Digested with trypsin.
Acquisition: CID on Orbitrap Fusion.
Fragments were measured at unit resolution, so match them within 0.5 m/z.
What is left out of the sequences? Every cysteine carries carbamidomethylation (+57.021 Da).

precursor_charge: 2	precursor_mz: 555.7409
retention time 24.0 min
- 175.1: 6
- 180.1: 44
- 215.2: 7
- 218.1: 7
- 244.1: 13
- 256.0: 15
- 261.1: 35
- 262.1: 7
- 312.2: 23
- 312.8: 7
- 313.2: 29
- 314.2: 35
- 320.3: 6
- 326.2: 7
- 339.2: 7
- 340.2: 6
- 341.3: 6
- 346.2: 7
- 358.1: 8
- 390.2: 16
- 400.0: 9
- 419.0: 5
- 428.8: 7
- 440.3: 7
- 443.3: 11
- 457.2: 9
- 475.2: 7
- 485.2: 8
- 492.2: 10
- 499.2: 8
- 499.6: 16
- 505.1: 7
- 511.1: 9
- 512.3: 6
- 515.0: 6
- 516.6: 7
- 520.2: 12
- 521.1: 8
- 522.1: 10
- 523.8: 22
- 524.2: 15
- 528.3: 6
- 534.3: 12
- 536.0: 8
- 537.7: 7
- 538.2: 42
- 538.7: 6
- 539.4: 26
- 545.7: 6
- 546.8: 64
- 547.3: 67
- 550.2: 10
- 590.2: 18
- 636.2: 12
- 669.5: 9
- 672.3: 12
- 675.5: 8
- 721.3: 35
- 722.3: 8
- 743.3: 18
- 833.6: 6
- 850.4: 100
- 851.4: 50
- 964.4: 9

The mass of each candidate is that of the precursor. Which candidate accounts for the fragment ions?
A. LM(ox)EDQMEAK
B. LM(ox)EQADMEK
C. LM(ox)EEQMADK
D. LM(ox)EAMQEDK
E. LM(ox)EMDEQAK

E - LM(ox)EMDEQAK. The counts of b and y ions that match are 8 for A, 7 for B, 7 for C, 7 for D and 12 for E.

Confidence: high
Assigned peaks: 218.1 y2+, 244.1 b2-NH3+, 261.1 b2+, 346.2 y3+, 390.2 b3+, 457.2 y4-H2O+, 475.2 y4+, 499.6 y8++, 546.8 prec-H2O++, 590.2 y5+, 636.2 b5+, 721.3 y6+, 722.3 y6+ M+1, 850.4 y7+, 851.4 y7+ M+1, 964.4 b8+